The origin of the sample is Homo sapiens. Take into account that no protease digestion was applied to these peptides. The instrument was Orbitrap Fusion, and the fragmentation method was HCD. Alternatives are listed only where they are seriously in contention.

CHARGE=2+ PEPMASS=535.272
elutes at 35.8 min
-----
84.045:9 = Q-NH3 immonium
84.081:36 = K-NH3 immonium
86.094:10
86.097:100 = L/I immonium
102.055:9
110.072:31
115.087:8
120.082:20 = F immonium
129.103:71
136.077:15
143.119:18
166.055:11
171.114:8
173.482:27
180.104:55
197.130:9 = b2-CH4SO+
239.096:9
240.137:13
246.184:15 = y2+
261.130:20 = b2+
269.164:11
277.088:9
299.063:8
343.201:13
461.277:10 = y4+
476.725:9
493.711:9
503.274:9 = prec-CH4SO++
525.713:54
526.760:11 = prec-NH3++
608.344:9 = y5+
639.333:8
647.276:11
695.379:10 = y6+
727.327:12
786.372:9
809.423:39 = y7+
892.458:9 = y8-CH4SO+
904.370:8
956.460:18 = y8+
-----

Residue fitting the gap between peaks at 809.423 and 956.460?
Observed difference: 147.037. Matching residue: methionine (M) with oxidation. Residue mass: 147.035.

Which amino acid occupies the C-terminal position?
Valine [V].

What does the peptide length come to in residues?
The peptide is 9 residues long.

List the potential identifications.
IM(ox)NSFSQKV (0.99)

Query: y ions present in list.
y2, y4, y5, y6, y7 and y8.

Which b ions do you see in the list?
b2.